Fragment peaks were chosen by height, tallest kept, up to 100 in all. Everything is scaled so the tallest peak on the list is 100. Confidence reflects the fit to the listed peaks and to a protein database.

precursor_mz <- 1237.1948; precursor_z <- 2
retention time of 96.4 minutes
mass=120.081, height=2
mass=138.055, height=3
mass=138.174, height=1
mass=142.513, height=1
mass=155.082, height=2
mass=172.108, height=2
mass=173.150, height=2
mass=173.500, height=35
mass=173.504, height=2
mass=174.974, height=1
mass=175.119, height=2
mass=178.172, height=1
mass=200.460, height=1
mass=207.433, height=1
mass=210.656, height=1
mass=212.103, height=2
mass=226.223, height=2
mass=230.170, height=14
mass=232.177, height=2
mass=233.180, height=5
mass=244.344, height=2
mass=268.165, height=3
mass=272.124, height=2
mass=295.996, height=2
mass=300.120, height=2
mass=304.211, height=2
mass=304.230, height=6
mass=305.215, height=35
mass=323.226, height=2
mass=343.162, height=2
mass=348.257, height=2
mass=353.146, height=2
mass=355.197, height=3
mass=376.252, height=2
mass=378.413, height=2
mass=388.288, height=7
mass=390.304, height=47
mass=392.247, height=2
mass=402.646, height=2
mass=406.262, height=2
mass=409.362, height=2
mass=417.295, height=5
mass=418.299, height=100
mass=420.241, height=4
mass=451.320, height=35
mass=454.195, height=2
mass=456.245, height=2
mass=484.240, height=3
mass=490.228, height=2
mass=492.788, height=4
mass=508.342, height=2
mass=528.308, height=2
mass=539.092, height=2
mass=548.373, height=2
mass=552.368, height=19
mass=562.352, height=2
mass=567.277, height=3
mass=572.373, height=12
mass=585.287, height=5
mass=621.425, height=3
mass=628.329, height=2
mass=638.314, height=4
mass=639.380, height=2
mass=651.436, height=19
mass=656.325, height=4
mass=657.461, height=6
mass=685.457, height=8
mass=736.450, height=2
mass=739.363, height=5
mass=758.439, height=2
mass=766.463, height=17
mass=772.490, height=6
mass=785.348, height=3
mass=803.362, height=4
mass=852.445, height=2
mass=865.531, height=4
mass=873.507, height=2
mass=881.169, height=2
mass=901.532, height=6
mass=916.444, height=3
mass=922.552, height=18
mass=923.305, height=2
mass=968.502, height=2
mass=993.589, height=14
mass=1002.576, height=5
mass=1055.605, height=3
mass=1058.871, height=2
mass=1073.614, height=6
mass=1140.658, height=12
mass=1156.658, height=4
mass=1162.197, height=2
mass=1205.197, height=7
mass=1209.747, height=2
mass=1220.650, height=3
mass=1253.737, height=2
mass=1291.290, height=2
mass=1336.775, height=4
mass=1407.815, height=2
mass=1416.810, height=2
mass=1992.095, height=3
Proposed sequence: (tmtpro)-LPGISETAM(ox)IFAGVDVTK(tmtpro) (0.99)
Molecular formula: C99[13C]14H187N21[15N]4O33S
Theoretical neutral mass: 2472.3795 Da
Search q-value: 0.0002
Protein match: Succinate dehydrogenase [ubiquinone] flavoprotein subunit, mitochondrial (Sdha, Q920L2)
Position in protein: 372-389
Precursor neutral mass: 2472.375 Da
Residues whose order the peaks leave open: P2-G3
Interpreted peaks: 418.299: b1, 390.304: a1, 451.320: y1, 305.215: whole tag, 552.368: y2, 651.436: y3, 922.552: y6, 766.463: y4, 993.589: y7, 1140.658: y8, 572.373: b3, 685.457: b4, 1205.197: p-CH4SO++, 1073.614: b8, 657.461: a4, 901.532: b6, 772.490: b5, 585.287: internal-PGISET, 1002.576: b7, 865.531: y5, 1336.775: y10-CH4SO, 1156.658: b9-CH4SO, 484.240: internal-PGISE, 355.197: internal-PGIS, 1992.095: y17-CH4SO, 268.165: internal-PGI, 1055.605: b8-H2O, 1220.650: b9, 1407.815: y11-CH4SO, 155.082: internal-PG, 1253.737: y9, 1416.810: b11-CH4SO, 120.081: immonium F, 343.162: internal-AGVD, 272.124: internal-GVD

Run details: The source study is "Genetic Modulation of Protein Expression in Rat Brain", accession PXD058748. Species: Rattus norvegicus. Recorded for this sample: material: whole brain. The digest was prepared with trypsin. Fragmentation was carried out by HCD, with Orbitrap Fusion as the instrument.